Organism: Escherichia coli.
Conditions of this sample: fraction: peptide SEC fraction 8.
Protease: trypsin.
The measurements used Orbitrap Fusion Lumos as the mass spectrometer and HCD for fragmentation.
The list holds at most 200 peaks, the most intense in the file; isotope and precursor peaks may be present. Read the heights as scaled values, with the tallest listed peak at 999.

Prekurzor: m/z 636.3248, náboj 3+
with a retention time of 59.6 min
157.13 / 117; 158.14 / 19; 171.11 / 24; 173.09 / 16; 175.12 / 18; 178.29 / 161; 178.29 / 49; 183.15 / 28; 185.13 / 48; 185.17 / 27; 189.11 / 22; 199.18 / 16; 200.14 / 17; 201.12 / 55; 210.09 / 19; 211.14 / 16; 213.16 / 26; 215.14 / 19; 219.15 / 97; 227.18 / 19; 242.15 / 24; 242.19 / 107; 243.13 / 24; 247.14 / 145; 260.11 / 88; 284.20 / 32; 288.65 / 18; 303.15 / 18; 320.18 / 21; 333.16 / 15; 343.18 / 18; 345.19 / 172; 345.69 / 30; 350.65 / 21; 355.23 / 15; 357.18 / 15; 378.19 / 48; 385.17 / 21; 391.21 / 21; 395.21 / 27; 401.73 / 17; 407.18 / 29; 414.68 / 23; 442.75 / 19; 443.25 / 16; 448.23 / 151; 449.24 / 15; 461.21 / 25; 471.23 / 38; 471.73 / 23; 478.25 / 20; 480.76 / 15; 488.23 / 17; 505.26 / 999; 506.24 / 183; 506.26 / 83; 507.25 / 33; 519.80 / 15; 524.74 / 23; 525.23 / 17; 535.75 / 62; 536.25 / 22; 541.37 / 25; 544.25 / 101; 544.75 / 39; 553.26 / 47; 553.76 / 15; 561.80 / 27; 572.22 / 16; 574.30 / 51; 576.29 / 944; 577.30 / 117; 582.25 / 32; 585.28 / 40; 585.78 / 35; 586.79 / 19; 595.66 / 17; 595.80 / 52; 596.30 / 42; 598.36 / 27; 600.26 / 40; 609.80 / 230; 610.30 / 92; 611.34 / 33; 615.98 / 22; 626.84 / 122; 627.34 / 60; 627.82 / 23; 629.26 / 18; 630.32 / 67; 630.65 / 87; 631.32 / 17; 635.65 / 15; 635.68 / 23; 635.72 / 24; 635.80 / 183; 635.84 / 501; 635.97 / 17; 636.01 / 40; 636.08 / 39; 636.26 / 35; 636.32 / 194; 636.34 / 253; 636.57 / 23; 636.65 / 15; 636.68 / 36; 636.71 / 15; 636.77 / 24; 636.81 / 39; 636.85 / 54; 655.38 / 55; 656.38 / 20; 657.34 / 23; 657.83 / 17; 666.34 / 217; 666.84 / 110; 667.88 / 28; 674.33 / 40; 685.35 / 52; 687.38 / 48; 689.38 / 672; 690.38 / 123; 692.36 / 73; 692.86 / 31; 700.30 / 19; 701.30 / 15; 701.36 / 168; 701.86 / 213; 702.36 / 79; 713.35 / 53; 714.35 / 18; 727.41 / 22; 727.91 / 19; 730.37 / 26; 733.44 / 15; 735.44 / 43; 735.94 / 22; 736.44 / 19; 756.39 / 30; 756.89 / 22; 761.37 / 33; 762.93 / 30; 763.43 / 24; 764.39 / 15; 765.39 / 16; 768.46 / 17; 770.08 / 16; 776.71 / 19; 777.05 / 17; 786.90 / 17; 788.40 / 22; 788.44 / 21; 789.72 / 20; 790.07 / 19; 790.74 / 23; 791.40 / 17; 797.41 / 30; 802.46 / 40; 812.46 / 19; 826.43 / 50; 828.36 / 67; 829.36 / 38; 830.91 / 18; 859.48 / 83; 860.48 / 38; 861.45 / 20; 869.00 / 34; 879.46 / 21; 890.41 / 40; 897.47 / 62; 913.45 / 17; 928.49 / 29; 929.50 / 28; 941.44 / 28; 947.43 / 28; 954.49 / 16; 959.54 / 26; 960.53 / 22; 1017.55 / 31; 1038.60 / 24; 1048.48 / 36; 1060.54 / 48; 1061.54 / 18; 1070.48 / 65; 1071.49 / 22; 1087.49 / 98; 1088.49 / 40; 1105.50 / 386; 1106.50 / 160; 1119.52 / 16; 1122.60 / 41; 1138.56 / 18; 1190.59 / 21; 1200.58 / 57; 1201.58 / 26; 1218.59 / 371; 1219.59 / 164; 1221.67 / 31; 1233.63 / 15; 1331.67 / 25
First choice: VFMQPASEGTGIIAGGAMR[+14.0157]
Estimated probability: 0.85
Modifications: methylation on R19
Elemental formula: C82H135N23O25S2
Calculated monoisotopic mass: 1905.9441 Da
Intensity explained: 55%
Bond coverage: 15 of 18
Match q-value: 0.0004
From protein: Small ribosomal subunit protein uS5 (rpsE, P0A7W3)
Location: 94-112
Protein's organism: Escherichia coli
Marked peaks:
* 157.13 = int(IA-CO)
* 158.14 = int(IA-CO) 13C
* 171.11 = int(GI)
* 185.13 = int(IA)
* 199.18 = int(II-CO)
* 219.15 = a2
* 227.18 = int(II)
* 242.15 = int(IAG)
* 247.14 = b2
* 260.11 = int(MQ)
* 284.20 = int(GII)
* 288.65 = y6 2+
* 303.15 = y2-NH3
* 320.18 = y2
* 345.19 = y7 2+
* 345.69 = y7 2+ 13C
* 355.23 = int(GIIA)
* 378.19 = b3
* 385.17 = int(PASE)
* 391.21 = y3
* 401.73 = y8 2+
* 407.18 = int(FMQ)
* 448.23 = y4
* 449.24 = y4 13C
* 478.25 = a4
* 488.23 = b4-H2O
* 505.26 = y5
* 506.24 = b4
* 506.26 = y5 13C
* 507.25 = b4 13C
* 576.29 = y6
* 577.30 = y6 13C
* 585.28 = b5-H2O
* 630.32 = parent-H2O 3+
* 630.65 = parent-NH3 3+
* 674.33 = b6
* 689.38 = y7
* 690.38 = y7 13C
* 692.36 = y15-H2O 2+
* 692.86 = y15-H2O 2+ 13C
* 701.36 = y15 2+
* 701.86 = y15 2+ 13C
* 702.36 = y15 2+ 13C2
* 756.39 = y16-H2O 2+
* 756.89 = y16-H2O 2+ 13C
* 761.37 = b7
* 765.39 = y16 2+
* 802.46 = y8
* 830.91 = y17 2+
* 859.48 = y9
* 860.48 = y9 13C
* 890.41 = b8
* 947.43 = b9
* 960.53 = y10
* 1017.55 = y11
* 1048.48 = b10
* 1087.49 = b11-H2O
* 1088.49 = b11-H2O 13C
* 1105.50 = b11
* 1106.50 = b11 13C
* 1190.59 = a12
* 1200.58 = b12-H2O
* 1201.58 = b12-H2O 13C
* 1218.59 = b12
* 1219.59 = b12 13C
* 1233.63 = y13
* 1331.67 = b13